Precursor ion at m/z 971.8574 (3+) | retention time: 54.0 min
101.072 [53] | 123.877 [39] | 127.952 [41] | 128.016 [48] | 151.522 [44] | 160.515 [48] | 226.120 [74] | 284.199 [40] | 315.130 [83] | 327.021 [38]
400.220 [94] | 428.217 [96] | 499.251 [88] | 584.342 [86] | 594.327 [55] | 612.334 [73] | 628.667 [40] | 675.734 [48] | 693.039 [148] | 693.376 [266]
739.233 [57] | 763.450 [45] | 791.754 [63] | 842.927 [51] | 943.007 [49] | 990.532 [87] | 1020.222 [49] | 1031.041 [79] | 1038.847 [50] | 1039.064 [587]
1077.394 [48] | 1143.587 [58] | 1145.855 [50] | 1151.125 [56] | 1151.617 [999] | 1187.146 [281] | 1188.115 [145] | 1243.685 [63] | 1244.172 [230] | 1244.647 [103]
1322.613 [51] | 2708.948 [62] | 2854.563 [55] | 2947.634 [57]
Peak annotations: y12++ = 584.342 | y19++ = 990.532 | y20++ +P = 1039.064 | y22++ +PQ = 1151.617 | y23++ +A = 1187.146 | y24++ +L = 1243.685 | b4 = 315.130 | b5 +I = 428.217 | b7 +LA = 612.334 | b7-H2O = 594.327 | a2 = 101.072 | a5 = 400.220 | internal-PQ = 226.120 | internal-GIL = 284.199
Match: GAEGILAPQPPPPQQHQER(+6)PGAAAIGSAR(+6)
Assignment confidence: high, 90%
PTMs: a heavy SILAC label on R19 and a heavy SILAC label on R29
Theoretical neutral mass: 2912.5408 Da
Mass error: +3.3 ppm
Explained intensity: 55%
Neutral mass: 2912.550 Da

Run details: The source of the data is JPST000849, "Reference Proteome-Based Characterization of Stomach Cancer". Species of origin: Homo sapiens. Conditions of this sample: strain: SNU-16; material: cells; health: stomach cancer; fraction: fraction 6. The digesting enzyme was trypsin. The mass spectrometer used was Q Exactive, with HCD as the fragmentation method.